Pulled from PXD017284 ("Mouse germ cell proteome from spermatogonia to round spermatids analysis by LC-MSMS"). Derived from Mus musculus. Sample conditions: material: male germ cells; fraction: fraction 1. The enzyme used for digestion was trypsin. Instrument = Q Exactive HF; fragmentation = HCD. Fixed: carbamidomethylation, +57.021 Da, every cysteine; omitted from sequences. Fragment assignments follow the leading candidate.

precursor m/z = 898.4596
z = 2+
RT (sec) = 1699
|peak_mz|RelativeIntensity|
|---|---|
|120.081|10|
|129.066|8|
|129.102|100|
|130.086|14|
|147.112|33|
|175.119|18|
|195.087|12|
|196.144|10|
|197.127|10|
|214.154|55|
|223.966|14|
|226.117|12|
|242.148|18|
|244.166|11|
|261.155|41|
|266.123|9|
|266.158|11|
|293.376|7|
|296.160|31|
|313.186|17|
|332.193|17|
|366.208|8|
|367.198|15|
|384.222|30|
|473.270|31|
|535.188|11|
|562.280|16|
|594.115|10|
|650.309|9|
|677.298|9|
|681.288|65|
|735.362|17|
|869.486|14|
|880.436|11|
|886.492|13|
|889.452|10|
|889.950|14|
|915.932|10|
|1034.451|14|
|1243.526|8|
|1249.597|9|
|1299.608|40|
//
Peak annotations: 147.112 y1 +K, 261.155 y2 +N, 332.193 y3 +A, 562.280 y5 +TE, 1034.451 y9, 1299.608 y11 +HK, 650.309 y11 2+, 242.148 b2 +QI, 313.186 b3 +A, 384.222 b4 +A, 129.102 y1-H2O, 130.086 y1-NH3, 296.160 b3-NH3, 366.208 b4-H2O, 367.198 b4-NH3, 214.154 a2, 889.452 p-H2O 2+, 889.950 p-NH3 2+, 266.158 int(HK)
Shortlist:
  QIAAIHKDLEDTEANK	99%
Molecular formula: C76H126N22O28
Calculated monoisotopic mass: 1794.9112 Da
Precursor error: -3.6 ppm
Backbone bonds with an ion: 9 of 15
From protein: Structural maintenance of chromosomes protein 3 (Smc3, Q9CW03)